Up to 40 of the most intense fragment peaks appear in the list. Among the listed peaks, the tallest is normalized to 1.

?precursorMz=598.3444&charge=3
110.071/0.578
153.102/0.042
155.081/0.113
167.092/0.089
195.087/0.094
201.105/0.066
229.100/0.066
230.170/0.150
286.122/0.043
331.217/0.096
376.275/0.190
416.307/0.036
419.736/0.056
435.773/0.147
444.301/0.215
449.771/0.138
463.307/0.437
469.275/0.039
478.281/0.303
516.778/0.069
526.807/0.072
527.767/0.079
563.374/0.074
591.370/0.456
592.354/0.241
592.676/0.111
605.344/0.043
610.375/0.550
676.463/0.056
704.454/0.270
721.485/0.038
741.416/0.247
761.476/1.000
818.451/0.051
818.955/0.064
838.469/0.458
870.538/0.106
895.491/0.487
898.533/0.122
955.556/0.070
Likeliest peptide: (+229.16)-TIFIGHGPMFSK(+229.16)
Match probability: 0.99
Next best: n/a
Modifications: a TMT 6/10/11-plex tag on the N-terminus and a TMT 6/10/11-plex tag on K12 | Matched intensity: 89% | Bond coverage: 11 of 11 | Precursor neutral mass: 1792.011 Da | Residues whose order the peaks leave open: none
Peak assignments:
b5	761.476
H immonium	110.071
y3	610.375
y6	895.491
y5	838.469
b3	591.370
y2	463.307
b7 2+	478.281
b4	704.454
y4	741.416
b2	444.301
y1	376.275
cleaved tag	230.170
b6 2+	449.771
b6	898.533
internal GP	155.081
a6	870.538
b1	331.217
internal GH	195.087
internal GH-CO	167.092
a3	563.374
b8 2+	526.807
b7	955.556
y7 2+	516.778
internal PM-CO	201.105
internal PM	229.100
y5 2+	419.736
a4	676.463
internal GPM	286.122
b7-H2O 2+	469.275
a2	416.307

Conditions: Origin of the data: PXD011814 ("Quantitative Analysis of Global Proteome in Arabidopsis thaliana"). The sample is from Arabidopsis thaliana. Sample details: material: seedling. The peptides result from digestion with trypsin. Run on Q Exactive, fragmented with HCD.